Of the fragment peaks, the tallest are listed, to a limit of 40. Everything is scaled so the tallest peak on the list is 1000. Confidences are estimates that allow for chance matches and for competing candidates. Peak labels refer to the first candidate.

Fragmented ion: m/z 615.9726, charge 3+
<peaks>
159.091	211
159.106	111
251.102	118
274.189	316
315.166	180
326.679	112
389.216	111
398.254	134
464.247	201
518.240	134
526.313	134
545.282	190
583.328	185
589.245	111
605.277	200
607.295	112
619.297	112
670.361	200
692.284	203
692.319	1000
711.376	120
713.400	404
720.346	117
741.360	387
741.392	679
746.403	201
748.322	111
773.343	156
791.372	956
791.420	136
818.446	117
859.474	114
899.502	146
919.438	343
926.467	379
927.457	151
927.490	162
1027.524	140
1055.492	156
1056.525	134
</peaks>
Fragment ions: y2 +VR = 274.189, y3 +D = 389.216, y5 +SE = 605.277, y6 +S = 692.319, y8 +QV = 919.438, b4 = 398.254, b5 +Q = 526.313, b6 +G = 583.328, b7 +S = 670.361, b8 +A = 741.392, b9 +W = 927.490, b9(2+) = 464.247, b7-H2O(2+) = 326.679, b14-H2O(2+) = 720.346, a8 = 713.400, int QVS = 315.166, W immonium = 159.091
Candidates, best first:
- RGALQGSAWQVSSEDVR - 0.99
Chemical formula: C77H124N26O27 | Precursor mass error: -9.2 ppm | Explained intensity: 51% | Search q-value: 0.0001 | Order not shown by the fragments: R1-L4, Q10-V11, S13-E14, V16-R17

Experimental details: Species of origin: Homo sapiens. Experimental condition: strain: induced pluripotent stem cell line 606A1, passage 46; material: cell lysate. Proteins were proteolysed with trypsin. The instrument used was TripleTOF 5600.